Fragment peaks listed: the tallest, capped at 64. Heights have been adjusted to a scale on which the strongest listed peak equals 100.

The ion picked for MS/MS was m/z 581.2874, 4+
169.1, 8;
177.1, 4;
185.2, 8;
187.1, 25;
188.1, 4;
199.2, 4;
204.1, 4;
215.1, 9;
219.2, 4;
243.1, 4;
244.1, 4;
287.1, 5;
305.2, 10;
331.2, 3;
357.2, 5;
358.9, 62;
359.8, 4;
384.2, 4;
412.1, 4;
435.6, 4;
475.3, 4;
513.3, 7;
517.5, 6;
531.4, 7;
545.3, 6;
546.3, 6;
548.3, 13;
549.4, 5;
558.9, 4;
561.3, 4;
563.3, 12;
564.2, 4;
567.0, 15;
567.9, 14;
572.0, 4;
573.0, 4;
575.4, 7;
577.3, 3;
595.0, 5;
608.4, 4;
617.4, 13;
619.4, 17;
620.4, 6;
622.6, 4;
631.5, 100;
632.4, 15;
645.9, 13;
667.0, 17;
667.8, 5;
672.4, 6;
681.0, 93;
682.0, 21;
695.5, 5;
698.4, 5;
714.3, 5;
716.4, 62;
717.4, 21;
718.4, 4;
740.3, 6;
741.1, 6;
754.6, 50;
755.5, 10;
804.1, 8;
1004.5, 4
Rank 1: GDYHRFLDQEVFVPAGWTGK
Match confidence: very strong, 99%
Elemental formula: C108H152N28O30
Precursor mass error: -1.0 ppm
Intensity explained: 61%
Bonds covered: 11 of 19
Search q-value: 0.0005
Protein: Endoglucanase F (celCCF, P37698)
Protein positions: 574-593
Fragment ions:
m/z 187.1: y2-NH3
m/z 204.1: y2
m/z 287.1: y3-H2O
m/z 305.2: y3
m/z 358.9: y7²⁺
m/z 548.3: y5
m/z 549.4: y5 isotope
m/z 567.0: b9²⁺
m/z 617.4: y16³⁺
m/z 619.4: y6
m/z 620.4: y6 isotope
m/z 631.5: b10²⁺
m/z 681.0: b11²⁺
m/z 698.4: y7-H2O
m/z 716.4: y7
m/z 754.6: b12²⁺
m/z 804.1: b13²⁺
m/z 1004.5: b8

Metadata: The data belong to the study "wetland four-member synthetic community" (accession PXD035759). Cell pellets lysed in SDS/DTT buffer at 60 °C, TCA/acetone precipitation, filter-aided sample preparation with Trypsin/LysC digestion; 2D-LC-MS/MS, label-free, on an Orbitrap instrument. Sample conditions: organism: Ruminiclostridium cellulolyticum + Desulfovibrio vulgaris + Methanospirillum hungatei + Methanosaeta concilii; strain: H10 + Hildenborough + JF-1 + GP6; material: cells (quad-culture cell pellet); medium: modified VM medium with 10 g/L cellulose. Proteolysis was carried out with trypsin. The instrument was LTQ Orbitrap Elite, and the fragmentation method was HCD. Fragment masses are of low resolution, good to about 0.5 m/z.